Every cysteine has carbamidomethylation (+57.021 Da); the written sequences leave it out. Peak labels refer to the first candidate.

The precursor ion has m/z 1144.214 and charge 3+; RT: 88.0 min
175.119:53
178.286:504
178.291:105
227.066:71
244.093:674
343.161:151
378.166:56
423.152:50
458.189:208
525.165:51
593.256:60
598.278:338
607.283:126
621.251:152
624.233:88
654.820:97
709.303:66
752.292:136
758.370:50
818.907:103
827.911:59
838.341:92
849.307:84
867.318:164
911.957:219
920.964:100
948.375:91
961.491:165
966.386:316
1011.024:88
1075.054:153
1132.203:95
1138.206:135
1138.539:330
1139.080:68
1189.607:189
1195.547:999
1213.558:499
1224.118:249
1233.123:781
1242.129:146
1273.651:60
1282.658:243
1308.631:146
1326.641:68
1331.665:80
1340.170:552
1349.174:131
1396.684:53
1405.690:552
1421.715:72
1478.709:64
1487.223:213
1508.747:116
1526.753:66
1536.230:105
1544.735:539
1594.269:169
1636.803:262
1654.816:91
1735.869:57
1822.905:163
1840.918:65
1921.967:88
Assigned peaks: -
Peptide call: unidentified

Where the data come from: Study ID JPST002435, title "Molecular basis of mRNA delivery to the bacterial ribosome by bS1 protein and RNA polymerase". The sample was sourced from Escherichia coli. Experimental condition: fraction: peptide SEC fraction 6. The digest was prepared with trypsin. The peptide ions were fragmented by HCD; the mass spectrometer was Orbitrap Fusion Lumos.